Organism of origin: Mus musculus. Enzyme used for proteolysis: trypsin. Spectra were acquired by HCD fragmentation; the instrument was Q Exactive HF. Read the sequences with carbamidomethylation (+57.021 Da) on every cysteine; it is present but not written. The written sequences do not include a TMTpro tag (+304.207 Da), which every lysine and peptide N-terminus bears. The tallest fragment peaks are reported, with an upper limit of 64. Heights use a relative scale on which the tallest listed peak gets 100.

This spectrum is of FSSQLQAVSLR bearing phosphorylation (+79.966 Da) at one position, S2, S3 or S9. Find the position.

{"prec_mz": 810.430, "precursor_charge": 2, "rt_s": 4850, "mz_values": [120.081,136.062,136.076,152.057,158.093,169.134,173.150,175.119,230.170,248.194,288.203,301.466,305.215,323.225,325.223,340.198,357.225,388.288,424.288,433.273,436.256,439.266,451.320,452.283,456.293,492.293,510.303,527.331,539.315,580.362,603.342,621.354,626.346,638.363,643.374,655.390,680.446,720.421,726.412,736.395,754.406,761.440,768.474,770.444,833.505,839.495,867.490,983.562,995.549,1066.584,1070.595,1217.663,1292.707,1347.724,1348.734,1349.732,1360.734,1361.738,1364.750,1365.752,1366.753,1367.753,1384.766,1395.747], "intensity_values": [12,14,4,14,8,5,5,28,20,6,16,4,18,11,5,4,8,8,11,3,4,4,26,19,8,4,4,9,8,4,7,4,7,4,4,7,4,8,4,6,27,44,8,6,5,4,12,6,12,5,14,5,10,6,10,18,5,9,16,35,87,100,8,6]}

Site assignment: S9 (FSSQLQAVS(+79.97)LR). The assignment to S9 agrees with b4 at 754.406, b5 at 867.490 and b6 at 995.549, while the assignment to S3 does not. The ion evidence from b4 at 754.406, b5 at 867.490 and b6 at 995.549 matches a modified S9 and not a modification on S2.

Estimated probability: 99%
Annotation: imm(F) = 120.081; y1-17 = 158.093; y1 = 175.119; y2 = 288.203; whole tag = 305.215; y3-98 = 357.225; a1 = 424.288; b1 = 452.283; y4-98 = 456.293; y5-98 = 527.331; b2 = 539.315; b3 = 626.346; y6-98 = 655.390; a4 = 726.412; b4-18 = 736.395; b4 = 754.406; precursor-98(2+) = 761.440; y7-98 = 768.474; a5 = 839.495; b5 = 867.490; y9-98 = 983.562; b6 = 995.549; b7 = 1066.584; y10-98 = 1070.595